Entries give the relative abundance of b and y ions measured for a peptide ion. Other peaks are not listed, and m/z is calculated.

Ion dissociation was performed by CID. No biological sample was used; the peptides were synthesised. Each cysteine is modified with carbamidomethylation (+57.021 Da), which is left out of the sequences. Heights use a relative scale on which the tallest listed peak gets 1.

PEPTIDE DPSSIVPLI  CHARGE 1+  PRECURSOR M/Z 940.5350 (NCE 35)
    342.239 , 0.03 = y3
    441.307 , 0.06 = y4
    500.235 , 0.11 = b5
    554.391 , 0.01 = y5
    599.304 , 1.00 = b6
    696.356 , 0.02 = b7
    809.440 , 0.11 = b8

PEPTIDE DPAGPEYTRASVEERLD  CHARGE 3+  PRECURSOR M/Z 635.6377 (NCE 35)
    213.087 , 0.02 = b2
    284.124 , 0.08 = b3
    341.146 , 0.08 = b4
    529.749 , 0.02 = b10(2+)
    532.273 , 0.03 = y4
    537.781 , 0.02 = y9(2+)
    567.241 , 0.01 = b6
    573.265 , 0.03 = b11(2+)
    588.304 , 0.05 = y10(2+)
    622.799 , 0.01 = b12(2+)
    661.315 , 0.04 = y5
    669.836 , 0.04 = y11(2+)
    687.320 , 0.02 = b13(2+)
    730.304 , 0.01 = b7
    734.357 , 0.03 = y12(2+)
    760.384 , 0.02 = y6
    782.884 , 0.78 = y13(2+)
    811.394 , 1.00 = y14(2+)
    829.892 , 0.01 = b15(2+)
    847.416 , 0.39 = y7
    886.434 , 0.02 = b16(2+)

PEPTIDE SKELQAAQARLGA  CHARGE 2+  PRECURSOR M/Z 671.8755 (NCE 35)
    216.134 , 0.07 = b2
    260.160 , 0.02 = y3
    329.182 , 0.03 = b6(2+)
    343.701 , 0.02 = y7(2+)
    345.177 , 0.14 = b3
    416.262 , 0.21 = y4
    428.730 , 0.03 = b8(2+)
    443.249 , 0.01 = y9(2+)
    458.261 , 0.18 = b4
    464.248 , 0.03 = b9(2+)
    487.299 , 0.36 = y5
    542.299 , 0.34 = b10(2+)
    564.312 , 0.04 = y11(2+)
    586.320 , 0.14 = b5
    598.841 , 0.36 = b11(2+)
    615.357 , 0.42 = y6
    627.352 , 0.38 = b12(2+)
    628.359 , 0.13 = y12(2+)
    657.357 , 0.19 = b6
    686.394 , 0.66 = y7
    728.394 , 0.15 = b7
    757.432 , 1.00 = y8
    856.452 , 0.15 = b8
    885.490 , 0.68 = y9
    927.489 , 0.12 = b9
    998.574 , 0.50 = y10
    1083.591 , 0.04 = b10
    1127.617 , 0.48 = y11

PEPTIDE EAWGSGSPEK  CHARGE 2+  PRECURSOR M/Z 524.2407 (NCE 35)
    201.087 , 0.08 = b2
    276.155 , 0.08 = y2
    331.161 , 0.03 = y7(2+)
    373.208 , 0.57 = y3
    387.166 , 0.14 = b3
    424.201 , 1.00 = y8(2+)
    444.188 , 0.11 = b4
    459.719 , 0.11 = y9(2+)
    460.240 , 0.32 = y4
    517.262 , 0.89 = y5
    531.220 , 0.05 = b5
    588.241 , 0.03 = b6
    604.294 , 0.43 = y6
    661.315 , 0.84 = y7
    675.273 , 0.08 = b7
    772.326 , 0.11 = b8
    847.394 , 0.32 = y8
    901.369 , 0.14 = b9
    918.432 , 0.05 = y9

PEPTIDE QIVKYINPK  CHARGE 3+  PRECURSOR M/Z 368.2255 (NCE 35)
    147.113 , 0.09 = y1
    341.218 , 0.15 = b3
    358.208 , 0.60 = y3
    373.234 , 0.15 = b6(2+)
    381.729 , 0.98 = y6(2+)
    430.255 , 0.05 = b7(2+)
    431.263 , 1.00 = y7(2+)
    471.293 , 0.64 = y4
    478.782 , 0.65 = b8(2+)
    487.805 , 0.07 = y8(2+)
    634.356 , 0.47 = y5

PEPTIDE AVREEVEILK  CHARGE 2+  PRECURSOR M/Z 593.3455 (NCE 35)
    260.197 , 0.23 = y2
    327.214 , 0.05 = b3
    342.687 , 0.03 = b6(2+)
    373.281 , 0.20 = y3
    407.209 , 0.07 = b7(2+)
    456.257 , 0.04 = b4
    463.751 , 0.09 = b8(2+)
    502.324 , 0.06 = y4
    508.293 , 0.02 = y8(2+)
    520.293 , 0.02 = b9(2+)
    557.827 , 0.02 = y9(2+)
    585.299 , 0.26 = b5
    601.392 , 0.08 = y5
    684.367 , 0.13 = b6
    730.435 , 0.03 = y6
    813.410 , 0.97 = b7
    859.477 , 0.07 = y7
    926.494 , 1.00 = b8
    1039.578 , 0.76 = b9

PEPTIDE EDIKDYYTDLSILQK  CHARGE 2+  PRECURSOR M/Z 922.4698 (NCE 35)
    275.171 , 0.02 = y2
    358.161 , 0.02 = b3
    388.255 , 0.08 = y3
    486.256 , 0.01 = b4
    501.340 , 0.04 = y4
    588.372 , 0.11 = y5
    601.283 , 0.06 = b5
    628.788 , 0.01 = b10(2+)
    701.456 , 0.30 = y6
    728.846 , 0.02 = b12(2+)
    743.893 , 0.26 = y12(2+)
    764.346 , 0.09 = b6
    785.388 , 0.01 = b13(2+)
    800.435 , 1.00 = y13(2+)
    816.483 , 0.09 = y7
    849.417 , 0.02 = b14(2+)
    857.949 , 0.11 = y14(2+)
    1028.457 , 0.04 = b8
    1080.594 , 0.35 = y9
    1143.484 , 0.12 = b9
    1243.657 , 0.32 = y10
    1256.568 , 0.06 = b10
    1343.600 , 0.05 = b11
    1358.684 , 0.45 = y11
    1456.684 , 0.06 = b12
    1486.779 , 0.03 = y12
    1569.768 , 0.05 = b13
    1697.827 , 0.02 = b14

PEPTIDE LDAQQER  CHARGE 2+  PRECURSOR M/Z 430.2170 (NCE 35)
    175.119 , 0.12 = y1
    229.118 , 0.46 = b2
    300.155 , 0.11 = b3
    304.162 , 0.16 = y2
    316.162 , 0.21 = y5(2+)
    373.675 , 0.02 = y6(2+)
    556.273 , 0.04 = b5
    560.279 , 0.23 = y4
    631.316 , 1.00 = y5
    685.315 , 0.04 = b6
    746.343 , 0.22 = y6

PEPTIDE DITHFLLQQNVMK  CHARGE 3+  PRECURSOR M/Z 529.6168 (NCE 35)
    229.118 , 0.11 = b2
    234.116 , 0.02 = b4(2+)
    278.153 , 0.11 = y2
    310.165 , 0.04 = y5(2+)
    364.192 , 0.10 = b6(2+)
    374.195 , 0.27 = y6(2+)
    377.222 , 0.04 = y3
    420.734 , 0.86 = b7(2+)
    430.737 , 0.40 = y7(2+)
    467.225 , 0.03 = b4
    484.764 , 0.60 = b8(2+)
    487.279 , 0.03 = y8(2+)
    491.265 , 0.18 = y4
    548.793 , 0.14 = b9(2+)
    560.813 , 0.01 = y9(2+)
    605.814 , 0.12 = b10(2+)
    614.293 , 0.04 = b5
    619.323 , 0.51 = y5
    629.342 , 0.03 = y10(2+)
    655.349 , 0.51 = b11(2+)
    679.866 , 1.00 = y11(2+)
    720.869 , 0.70 = b12(2+)
    727.377 , 0.47 = b6
    747.382 , 0.52 = y6
    840.461 , 0.20 = b7
    860.466 , 0.08 = y7
    968.520 , 0.04 = b8

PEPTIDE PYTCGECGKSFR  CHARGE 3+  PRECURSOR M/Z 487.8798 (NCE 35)
    175.119 , 0.03 = y1
    261.123 , 0.12 = b2
    362.171 , 0.05 = b3
    377.687 , 0.14 = y6(2+)
    409.219 , 0.06 = y3
    442.208 , 0.03 = y7(2+)
    470.719 , 0.26 = y8(2+)
    522.202 , 0.02 = b4
    537.314 , 0.02 = y4
    550.734 , 0.26 = y9(2+)
    570.726 , 0.06 = b10(2+)
    579.223 , 0.03 = b5
    594.336 , 0.03 = y5
    601.258 , 1.00 = y10(2+)
    644.260 , 0.05 = b11(2+)
    682.790 , 0.60 = y11(2+)
    708.266 , 0.03 = b6
    754.366 , 0.03 = y6
    940.431 , 0.02 = y8